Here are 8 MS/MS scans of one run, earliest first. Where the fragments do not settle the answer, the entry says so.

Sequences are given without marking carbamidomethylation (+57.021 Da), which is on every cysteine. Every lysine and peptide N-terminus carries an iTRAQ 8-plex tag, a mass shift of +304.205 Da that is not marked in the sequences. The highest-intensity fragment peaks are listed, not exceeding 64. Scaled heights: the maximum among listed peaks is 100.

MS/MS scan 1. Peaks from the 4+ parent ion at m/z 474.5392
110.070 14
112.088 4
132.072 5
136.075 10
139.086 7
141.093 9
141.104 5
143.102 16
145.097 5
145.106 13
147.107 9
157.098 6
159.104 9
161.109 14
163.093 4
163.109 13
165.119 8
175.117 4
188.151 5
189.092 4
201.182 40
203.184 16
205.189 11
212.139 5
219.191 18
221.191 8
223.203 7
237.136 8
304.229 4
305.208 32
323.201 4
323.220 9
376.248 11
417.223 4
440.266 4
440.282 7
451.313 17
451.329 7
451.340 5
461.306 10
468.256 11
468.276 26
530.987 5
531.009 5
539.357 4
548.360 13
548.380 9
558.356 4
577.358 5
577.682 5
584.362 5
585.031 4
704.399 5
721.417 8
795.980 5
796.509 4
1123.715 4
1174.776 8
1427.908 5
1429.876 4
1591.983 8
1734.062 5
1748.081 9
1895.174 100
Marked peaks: nothing assigned
Likeliest peptide: none found

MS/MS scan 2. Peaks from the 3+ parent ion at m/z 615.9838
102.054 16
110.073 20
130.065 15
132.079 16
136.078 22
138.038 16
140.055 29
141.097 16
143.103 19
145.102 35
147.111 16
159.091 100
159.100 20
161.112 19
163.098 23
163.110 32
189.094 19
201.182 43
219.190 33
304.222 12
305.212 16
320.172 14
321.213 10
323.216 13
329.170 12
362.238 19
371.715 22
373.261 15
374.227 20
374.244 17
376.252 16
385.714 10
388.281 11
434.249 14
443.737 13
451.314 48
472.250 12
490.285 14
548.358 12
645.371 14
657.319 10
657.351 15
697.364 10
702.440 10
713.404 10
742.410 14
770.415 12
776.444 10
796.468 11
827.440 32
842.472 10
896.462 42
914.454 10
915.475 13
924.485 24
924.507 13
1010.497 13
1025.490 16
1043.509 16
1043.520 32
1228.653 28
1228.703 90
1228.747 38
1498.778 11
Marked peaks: nothing assigned
Likeliest peptide: unknown

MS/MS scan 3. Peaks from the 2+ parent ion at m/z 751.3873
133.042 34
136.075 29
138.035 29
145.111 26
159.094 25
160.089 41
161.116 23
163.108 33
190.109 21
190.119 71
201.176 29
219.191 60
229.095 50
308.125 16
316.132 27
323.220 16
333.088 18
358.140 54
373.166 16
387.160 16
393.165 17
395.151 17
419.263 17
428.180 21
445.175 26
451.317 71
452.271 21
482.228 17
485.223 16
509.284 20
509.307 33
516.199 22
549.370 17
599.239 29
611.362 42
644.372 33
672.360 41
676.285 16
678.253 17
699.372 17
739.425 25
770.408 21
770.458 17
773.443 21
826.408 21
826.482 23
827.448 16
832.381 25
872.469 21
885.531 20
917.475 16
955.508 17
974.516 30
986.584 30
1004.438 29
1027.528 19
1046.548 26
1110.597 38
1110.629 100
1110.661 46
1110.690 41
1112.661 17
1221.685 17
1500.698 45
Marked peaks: nothing assigned
Likeliest peptide: no reliable match

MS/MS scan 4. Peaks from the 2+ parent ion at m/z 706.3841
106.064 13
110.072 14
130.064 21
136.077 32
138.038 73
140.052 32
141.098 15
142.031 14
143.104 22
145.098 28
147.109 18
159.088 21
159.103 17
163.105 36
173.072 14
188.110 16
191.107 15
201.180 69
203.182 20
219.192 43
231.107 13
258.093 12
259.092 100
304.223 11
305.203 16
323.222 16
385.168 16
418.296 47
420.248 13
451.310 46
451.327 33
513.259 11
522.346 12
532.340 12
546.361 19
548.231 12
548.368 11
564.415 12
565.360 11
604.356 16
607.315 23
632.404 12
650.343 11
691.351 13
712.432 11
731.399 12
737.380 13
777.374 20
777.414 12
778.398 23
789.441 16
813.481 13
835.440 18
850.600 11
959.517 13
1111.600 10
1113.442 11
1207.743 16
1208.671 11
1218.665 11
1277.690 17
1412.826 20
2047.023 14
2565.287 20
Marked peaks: nothing assigned
Likeliest peptide: no peptide assigned

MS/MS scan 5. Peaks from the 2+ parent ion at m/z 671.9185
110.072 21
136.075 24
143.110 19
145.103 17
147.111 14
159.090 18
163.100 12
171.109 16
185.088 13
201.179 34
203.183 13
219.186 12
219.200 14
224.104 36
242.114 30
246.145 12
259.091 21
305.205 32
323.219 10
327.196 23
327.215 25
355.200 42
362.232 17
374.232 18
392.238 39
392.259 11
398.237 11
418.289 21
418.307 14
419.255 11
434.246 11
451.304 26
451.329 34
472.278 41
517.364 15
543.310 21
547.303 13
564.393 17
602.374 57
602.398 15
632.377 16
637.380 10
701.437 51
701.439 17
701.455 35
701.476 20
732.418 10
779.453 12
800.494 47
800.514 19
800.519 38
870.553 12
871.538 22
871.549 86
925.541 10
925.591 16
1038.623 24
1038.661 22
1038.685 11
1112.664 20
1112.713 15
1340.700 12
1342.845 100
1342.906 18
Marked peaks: internal-PSG-H2O at 224.104; internal-PSG at 242.114; b1 at 392.238; y5 at 472.278; y6 at 543.310; b3 at 602.374; b4 at 701.455; b5 at 800.519; b6 at 871.549; b9 at 1112.664
Likeliest peptide: SPIVVAPSGIV
Estimated confidence: 80%

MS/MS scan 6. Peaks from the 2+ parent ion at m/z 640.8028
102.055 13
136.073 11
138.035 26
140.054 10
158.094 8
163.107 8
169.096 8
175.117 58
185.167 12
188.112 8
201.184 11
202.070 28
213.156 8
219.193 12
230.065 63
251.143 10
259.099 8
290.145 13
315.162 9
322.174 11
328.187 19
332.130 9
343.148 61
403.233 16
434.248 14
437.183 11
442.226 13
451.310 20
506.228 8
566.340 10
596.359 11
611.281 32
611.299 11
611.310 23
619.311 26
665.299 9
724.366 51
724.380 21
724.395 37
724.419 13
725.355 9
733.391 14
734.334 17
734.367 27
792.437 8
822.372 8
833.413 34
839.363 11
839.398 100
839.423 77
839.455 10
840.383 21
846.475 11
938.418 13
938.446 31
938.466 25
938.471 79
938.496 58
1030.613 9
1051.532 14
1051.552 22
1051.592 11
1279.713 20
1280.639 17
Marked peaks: nothing assigned
Likeliest peptide: unassigned

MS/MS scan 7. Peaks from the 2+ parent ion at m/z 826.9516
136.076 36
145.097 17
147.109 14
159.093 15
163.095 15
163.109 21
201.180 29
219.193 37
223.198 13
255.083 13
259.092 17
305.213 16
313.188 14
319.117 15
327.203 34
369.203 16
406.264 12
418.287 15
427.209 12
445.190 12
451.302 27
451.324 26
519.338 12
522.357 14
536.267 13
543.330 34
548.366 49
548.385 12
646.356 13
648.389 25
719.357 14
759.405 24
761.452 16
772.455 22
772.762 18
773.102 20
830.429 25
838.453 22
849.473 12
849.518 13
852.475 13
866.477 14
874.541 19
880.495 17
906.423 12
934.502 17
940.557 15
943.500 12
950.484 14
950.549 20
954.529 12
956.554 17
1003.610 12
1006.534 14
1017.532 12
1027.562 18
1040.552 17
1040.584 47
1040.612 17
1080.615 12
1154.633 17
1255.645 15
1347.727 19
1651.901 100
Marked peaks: nothing assigned
Likeliest peptide: none found

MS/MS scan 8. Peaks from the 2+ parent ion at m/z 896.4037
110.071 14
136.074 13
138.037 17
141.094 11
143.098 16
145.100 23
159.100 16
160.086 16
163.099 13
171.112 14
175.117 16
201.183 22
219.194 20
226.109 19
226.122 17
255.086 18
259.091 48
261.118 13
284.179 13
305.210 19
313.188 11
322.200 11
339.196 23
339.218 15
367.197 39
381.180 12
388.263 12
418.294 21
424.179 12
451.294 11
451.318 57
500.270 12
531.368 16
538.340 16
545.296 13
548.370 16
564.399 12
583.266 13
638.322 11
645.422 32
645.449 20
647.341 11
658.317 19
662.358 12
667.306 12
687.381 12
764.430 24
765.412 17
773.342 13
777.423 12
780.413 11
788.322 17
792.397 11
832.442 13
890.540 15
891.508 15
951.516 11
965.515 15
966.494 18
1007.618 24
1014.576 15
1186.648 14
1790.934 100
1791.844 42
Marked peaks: nothing assigned
Likeliest peptide: none found

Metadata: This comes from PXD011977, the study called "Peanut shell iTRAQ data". The analysed material came from Arachis hypogaea. Recorded for this sample: run type: fraction series; material: shell; extract: high-pH reversed-phase peptide fraction; itraq channels: mixed treatment conditions. Proteins were digested with trypsin. MS instrument: TripleTOF 5600.